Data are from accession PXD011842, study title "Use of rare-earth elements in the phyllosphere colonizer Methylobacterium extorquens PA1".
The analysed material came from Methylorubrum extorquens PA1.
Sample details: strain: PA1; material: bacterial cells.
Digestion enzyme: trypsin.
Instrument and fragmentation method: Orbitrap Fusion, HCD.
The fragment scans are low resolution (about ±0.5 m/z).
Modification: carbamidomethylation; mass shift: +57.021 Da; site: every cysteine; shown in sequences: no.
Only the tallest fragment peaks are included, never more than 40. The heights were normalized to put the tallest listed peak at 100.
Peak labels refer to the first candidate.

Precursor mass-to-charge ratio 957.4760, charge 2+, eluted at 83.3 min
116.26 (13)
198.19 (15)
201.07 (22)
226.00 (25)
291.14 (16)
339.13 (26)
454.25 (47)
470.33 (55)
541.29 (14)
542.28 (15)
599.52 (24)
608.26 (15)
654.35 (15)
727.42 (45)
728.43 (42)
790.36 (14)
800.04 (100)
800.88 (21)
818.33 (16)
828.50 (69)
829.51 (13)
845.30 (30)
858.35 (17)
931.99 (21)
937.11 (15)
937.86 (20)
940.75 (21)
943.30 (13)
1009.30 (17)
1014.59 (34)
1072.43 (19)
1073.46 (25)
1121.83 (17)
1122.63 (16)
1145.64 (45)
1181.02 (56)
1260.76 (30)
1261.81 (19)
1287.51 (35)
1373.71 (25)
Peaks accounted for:
- b2+, 201.07
- y4+, 470.33
- b5+, 541.29
- y5+, 599.52
- b6+, 654.35
- y7+, 727.42
- y14++, 800.04
- y8+, 828.50
- y8+ isotope, 829.51
- y9+, 1014.59
- y10+, 1145.64
- y11+, 1260.76
- y11+ isotope, 1261.81
- y12+, 1373.71
Best hit: SLDPQLDMWTGAEPVVR
How sure: secure, 99%
Theoretical neutral mass: 1912.9353 Da
Precursor error: +1.1 ppm
Bonds covered: 10 of 16
Taxon: Methylorubrum extorquens
Residues the ladder does not order: S1-L2, P4-Q5, G11-A12, P14-R17